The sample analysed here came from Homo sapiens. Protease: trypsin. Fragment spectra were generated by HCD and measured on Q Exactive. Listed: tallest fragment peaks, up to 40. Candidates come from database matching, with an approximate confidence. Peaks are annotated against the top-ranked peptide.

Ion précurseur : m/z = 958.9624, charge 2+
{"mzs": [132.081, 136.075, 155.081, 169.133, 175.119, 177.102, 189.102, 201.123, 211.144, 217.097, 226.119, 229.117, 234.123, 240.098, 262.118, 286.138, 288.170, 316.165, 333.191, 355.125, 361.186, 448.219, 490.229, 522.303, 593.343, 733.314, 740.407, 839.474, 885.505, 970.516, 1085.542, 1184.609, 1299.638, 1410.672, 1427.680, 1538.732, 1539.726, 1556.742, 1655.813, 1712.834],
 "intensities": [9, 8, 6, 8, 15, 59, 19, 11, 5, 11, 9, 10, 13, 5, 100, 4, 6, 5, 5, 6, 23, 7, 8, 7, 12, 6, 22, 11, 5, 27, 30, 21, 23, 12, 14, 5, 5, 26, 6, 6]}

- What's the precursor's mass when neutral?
  Neutral mass = 2 × (m/z − 1.00728) = 1915.910 Da.

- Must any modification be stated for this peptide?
  Yes, the following: carbamidomethylation on the N-terminus.

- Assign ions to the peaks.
  y1: 175.119
y4: 522.303
y5: 593.343
y6: 740.407
y7: 839.474
y8: 970.516
y9: 1085.542
y10: 1184.609
y11: 1299.638
y13: 1556.742
y14: 1655.813
y15: 1712.834
b2: 262.118
b3: 361.186
b4: 490.229
b6: 733.314
y12-NH3: 1410.672
y13-H2O: 1538.732
a1: 177.102
a2: 234.123
a3: 333.191
internal VE-CO: 201.123
internal VE: 229.117
internal GVE: 286.138
y13-H2O iso1: 1539.726

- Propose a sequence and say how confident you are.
  [+57.0215]-FGVEQDVDMVFASFIR
Match confidence: 90%